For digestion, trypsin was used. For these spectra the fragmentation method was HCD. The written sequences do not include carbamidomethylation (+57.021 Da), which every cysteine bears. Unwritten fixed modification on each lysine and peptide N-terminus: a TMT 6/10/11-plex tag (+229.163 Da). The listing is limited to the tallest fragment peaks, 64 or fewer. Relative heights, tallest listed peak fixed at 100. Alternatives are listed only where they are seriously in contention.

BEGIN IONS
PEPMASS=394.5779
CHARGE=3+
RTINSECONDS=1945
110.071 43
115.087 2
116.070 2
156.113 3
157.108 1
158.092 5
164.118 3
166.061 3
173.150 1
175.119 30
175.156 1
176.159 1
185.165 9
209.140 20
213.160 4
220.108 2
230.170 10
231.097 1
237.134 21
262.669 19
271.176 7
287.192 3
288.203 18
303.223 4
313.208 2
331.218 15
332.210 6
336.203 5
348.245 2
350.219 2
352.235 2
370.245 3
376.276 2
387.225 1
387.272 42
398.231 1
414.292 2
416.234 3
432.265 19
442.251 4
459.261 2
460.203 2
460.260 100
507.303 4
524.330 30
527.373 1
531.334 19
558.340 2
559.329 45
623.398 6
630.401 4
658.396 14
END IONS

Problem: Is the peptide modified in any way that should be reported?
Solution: No, none to report.

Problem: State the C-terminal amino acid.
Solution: Arginine, symbol R.

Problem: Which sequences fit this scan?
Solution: TEVVHVIR
Estimated probability: 99%
Other contenders: none

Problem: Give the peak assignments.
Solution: 110.07 (imm. H), 157.11 (y1-H2O), 158.09 (y1-NH3), 175.12 (y1), 185.17 (internal-VI-CO), 209.14 (internal-VH-CO), 213.16 (internal-VI), 230.17 (cleaved tag), 237.13 (internal-VH), 262.67 (y4^2), 271.18 (y2-NH3), 288.20 (y2), 303.22 (a1), 331.22 (b1), 336.20 (internal-VVH), 350.22 (internal-HVI), 370.25 (y3-NH3), 387.27 (y3), 398.23 (b5^2), 432.27 (a2), 442.25 (b2-H2O), 460.26 (b2), 507.30 (y4-NH3), 524.33 (y4), 531.33 (a3), 559.33 (b3), 623.40 (y5), 630.40 (a4), 658.40 (b4)

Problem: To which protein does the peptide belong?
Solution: Ankyrin-3 (ANK3, Q12955, Homo sapiens), residues 2167 to 2174; it is shared, with other genes numbering 1.